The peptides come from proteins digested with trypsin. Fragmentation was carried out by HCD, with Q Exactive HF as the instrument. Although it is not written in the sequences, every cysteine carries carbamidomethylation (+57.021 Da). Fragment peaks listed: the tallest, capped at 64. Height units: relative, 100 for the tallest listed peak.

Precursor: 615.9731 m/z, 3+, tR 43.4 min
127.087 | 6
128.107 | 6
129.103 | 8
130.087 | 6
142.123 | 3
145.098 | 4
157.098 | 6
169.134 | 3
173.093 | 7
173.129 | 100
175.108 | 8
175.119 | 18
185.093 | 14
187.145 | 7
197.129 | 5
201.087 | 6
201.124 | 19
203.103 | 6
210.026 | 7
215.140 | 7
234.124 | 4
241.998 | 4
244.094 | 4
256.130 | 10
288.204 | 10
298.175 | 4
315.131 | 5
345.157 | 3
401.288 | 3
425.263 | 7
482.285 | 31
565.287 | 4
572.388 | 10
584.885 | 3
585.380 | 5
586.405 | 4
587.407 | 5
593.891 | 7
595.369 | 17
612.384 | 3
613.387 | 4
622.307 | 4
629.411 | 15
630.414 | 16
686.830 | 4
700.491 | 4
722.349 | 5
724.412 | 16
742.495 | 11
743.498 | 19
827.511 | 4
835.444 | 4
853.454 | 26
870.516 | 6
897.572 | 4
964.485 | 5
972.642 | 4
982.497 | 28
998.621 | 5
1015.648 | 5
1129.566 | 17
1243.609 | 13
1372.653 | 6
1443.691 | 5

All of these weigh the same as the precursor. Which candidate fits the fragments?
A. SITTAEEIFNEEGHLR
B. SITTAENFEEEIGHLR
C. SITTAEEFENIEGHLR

Candidate B: SITTAENFEEEIGHLR. The counts of b and y ions that match are 11 for A, 17 for B and 12 for C.

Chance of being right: 0.99
Annotated peaks: 175.119 y1; 288.204 y2; 425.263 y3; 482.285 y4; 595.369 y5; 724.412 y6; 853.454 y7; 982.497 y8; 1129.566 y9; 565.287 y9 2+; 1243.609 y10; 622.307 y10 2+; 1372.653 y11; 686.830 y11 2+; 1443.691 y12; 722.349 y12 2+; 201.124 b2; 835.444 y7-H2O; 964.485 y8-H2O; 173.129 a2; 145.098 internal TA-CO; 173.093 internal TA; 175.108 internal TT-CO; 185.093 internal TT-H2O; 187.145 internal IT-CO; 197.129 internal IT-H2O; 201.087 internal AE; 203.103 internal TT; 215.140 internal IT; 244.094 internal EN; 315.131 internal AEN